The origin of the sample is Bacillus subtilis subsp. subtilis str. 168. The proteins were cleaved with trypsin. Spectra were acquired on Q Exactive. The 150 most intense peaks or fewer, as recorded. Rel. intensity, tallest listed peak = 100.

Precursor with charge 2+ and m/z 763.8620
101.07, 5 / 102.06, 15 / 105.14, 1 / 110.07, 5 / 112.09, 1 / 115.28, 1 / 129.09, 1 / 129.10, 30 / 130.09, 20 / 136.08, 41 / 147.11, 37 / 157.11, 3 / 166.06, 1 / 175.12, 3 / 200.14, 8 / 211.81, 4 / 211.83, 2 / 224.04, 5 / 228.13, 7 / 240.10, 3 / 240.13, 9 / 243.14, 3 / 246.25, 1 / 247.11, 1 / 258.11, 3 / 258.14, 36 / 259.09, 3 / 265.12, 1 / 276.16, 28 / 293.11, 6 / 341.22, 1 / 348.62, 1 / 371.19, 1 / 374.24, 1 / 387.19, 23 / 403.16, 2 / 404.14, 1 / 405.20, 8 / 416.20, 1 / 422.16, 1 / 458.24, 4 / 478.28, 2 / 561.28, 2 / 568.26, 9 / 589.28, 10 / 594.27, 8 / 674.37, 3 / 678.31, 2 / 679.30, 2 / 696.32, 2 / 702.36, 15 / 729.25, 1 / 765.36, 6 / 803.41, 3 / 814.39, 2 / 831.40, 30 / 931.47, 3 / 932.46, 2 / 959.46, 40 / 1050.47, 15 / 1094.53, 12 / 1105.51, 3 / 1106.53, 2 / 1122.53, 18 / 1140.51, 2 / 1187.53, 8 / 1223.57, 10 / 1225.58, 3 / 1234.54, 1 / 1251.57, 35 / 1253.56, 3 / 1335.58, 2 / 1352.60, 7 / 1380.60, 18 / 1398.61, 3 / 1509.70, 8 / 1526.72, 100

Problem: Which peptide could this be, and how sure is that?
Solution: {"RTEAMLEQYEEK": 0.99}

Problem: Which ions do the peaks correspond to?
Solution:
101.07 → Imm-Q
102.06 → Imm-E
112.09 → Imm-R-NH3
129.10 → y1-H2O
130.09 → y1-NH3
136.08 → Imm-Y
147.11 → y1
243.14 → int(LE)
258.14 → y2-H2O
259.09 → int(EE)
265.12 → int(YE-CO)
276.16 → y2
293.11 → int(YE)
371.19 → int(LEQ)
387.19 → y3-H2O
404.14 → int(YEE-H2O)
405.20 → y3
416.20 → b7 2+
422.16 → int(YEE)
458.24 → b4
561.28 → a5
568.26 → y4
589.28 → b5
674.37 → a6
678.31 → y5-H2O
679.30 → y5-NH3
696.32 → y5
702.36 → b6
803.41 → a7
814.39 → b7-NH3
831.40 → b7
931.47 → a8
959.46 → b8
1094.53 → a9
1105.51 → b9-NH3
1122.53 → b9
1140.51 → y9
1223.57 → a10
1234.54 → b10-NH3
1251.57 → b10
1352.60 → y11-H2O
1380.60 → b11
1526.72 → parent

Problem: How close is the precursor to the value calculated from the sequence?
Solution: Calc. m/z 763.8614, error +0.8 ppm.